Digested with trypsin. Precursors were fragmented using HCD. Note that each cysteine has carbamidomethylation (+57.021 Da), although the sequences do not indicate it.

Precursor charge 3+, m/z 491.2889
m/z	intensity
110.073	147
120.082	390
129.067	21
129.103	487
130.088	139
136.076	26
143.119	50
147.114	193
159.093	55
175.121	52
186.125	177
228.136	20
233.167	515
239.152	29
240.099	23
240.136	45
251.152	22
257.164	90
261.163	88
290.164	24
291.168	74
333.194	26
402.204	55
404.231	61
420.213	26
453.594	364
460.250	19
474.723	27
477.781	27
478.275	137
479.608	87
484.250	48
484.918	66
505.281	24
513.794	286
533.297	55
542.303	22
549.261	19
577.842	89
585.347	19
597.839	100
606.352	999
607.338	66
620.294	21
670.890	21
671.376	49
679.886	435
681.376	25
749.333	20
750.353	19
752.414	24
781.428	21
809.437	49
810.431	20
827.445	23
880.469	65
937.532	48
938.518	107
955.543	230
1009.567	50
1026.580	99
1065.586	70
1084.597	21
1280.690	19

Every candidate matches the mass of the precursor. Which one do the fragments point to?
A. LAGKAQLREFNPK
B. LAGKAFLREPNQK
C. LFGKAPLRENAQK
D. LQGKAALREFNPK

C. Count the b and y ions that match: 3 for A, 2 for B, 9 for C and 3 for D.

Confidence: 0.99
Ion assignments: y11²⁺ 606.35, a2 233.17, y1-H2O 129.10, y12²⁺ 679.89, imm F 120.08, y12³⁺ 453.59, y9²⁺ 513.79, y8 955.54, y1 147.11, GK internal 186.13, y1-NH3 130.09, y8²⁺ 478.28, y8-NH3 938.52, y11-NH3²⁺ 597.84, y9 1026.58, y2-H2O 257.16, y10²⁺ 577.84, b2 261.16, FGKA internal 404.23, y12-NH3²⁺ 671.38, y8-H2O 937.53, FGK internal 333.19, PLRENA internal 681.38, y9-NH3²⁺ 505.28